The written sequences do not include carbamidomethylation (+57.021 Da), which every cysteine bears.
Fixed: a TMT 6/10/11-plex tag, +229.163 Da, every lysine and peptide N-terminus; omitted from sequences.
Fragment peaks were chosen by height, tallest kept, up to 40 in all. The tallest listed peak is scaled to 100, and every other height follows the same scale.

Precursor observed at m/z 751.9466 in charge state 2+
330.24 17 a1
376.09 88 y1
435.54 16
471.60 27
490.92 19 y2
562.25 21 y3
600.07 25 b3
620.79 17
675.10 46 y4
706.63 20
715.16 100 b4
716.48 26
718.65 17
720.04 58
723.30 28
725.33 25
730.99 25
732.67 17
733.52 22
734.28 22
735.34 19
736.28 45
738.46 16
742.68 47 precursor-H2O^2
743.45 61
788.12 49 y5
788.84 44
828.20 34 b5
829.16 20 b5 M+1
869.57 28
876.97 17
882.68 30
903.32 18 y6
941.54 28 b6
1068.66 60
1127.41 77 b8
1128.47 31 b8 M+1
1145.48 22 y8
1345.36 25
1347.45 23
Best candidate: QLEDLLADK 99%
Molecular formula: C61[13C]8H117N13[15N]2O21
Theoretical neutral mass: 1501.8758 Da
Backbone bonds with an ion: 7 of 8
Measured neutral mass: 1501.879 Da
Residues the ladder does not order: L2-E3

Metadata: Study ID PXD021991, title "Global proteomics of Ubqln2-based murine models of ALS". Species listed for the study: Homo sapiens and Mus musculus. Sample conditions: material: hippocampus; tmt channels: Ubqln2 knockout and wild type littermates mixed; method: TMT10-plex SPS-MS3, Orbitrap Fusion; fraction: 7. Digest: trypsin. For these spectra the fragmentation method was CID. Fragments were measured at unit resolution, so match them within 0.5 m/z.